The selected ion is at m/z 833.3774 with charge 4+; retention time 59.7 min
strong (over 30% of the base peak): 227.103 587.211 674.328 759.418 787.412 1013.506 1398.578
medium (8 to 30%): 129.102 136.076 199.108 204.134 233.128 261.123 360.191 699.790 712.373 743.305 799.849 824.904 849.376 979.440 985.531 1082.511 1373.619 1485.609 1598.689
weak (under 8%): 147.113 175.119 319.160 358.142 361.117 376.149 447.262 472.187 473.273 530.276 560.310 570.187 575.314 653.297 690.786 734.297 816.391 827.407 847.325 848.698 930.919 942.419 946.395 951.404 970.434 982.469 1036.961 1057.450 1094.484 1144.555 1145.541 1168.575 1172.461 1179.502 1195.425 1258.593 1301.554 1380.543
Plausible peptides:
1) RMLESGLPEMNDPYVLSPEDDDDHQKDGK	confident
Modified residues: none; Formula: C139H216N38O53S2; Error: -0.3 ppm; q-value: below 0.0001; From protein: Zinc finger protein 384 (ZNF384, Q8TF68); Residues: 198-226; Protein's organism: Homo sapiens; Measured neutral mass: 3329.480 Da
Marked peaks:
ion	m/z
y1-H2O	129.102
Y immonium	136.076
y1	147.113
int(PE-CO)	199.108
y2	204.134
int(PE)	227.103
int(PY-CO)	233.128
int(PY)	261.123
y3	319.160
int(PEM)	358.142
int(PYV)	360.191
int(MND)	361.117
int(DPY)	376.149
int(PEMN)	472.187
int(PYVL)	473.273
b4	530.276
int(PYVLS)	560.310
y5	575.314
int(PEMND)	587.211
y17+++	653.297
b6	674.328
y12-H2O++	690.786
y12++	699.790
y6	712.373
y13-H2O++	734.297
y13++	743.305
a7	759.418
b7	787.412
y14++	799.849
y7	827.407
y22+++	848.698
y15++	849.376
y16++	930.919
y8	942.419
y17-H2O++	970.434
y17++	979.440
b9	1013.506
y18++	1036.961
y9	1057.450
b10	1144.555
b11	1258.593
b23-NH3++	1301.554
b12	1373.619
y12	1398.578
y13	1485.609
y14	1598.689

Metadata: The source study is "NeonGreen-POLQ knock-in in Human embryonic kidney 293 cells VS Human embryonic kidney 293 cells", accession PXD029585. Sample from Homo sapiens. Conditions of this sample: strain: HEK-293T; material: nuclear extract; extract: mNeonGreen-Trap immunoprecipitation. Digestion was done with trypsin. The fragmentation method was HCD, and the measurements were made on Orbitrap Exploris 480.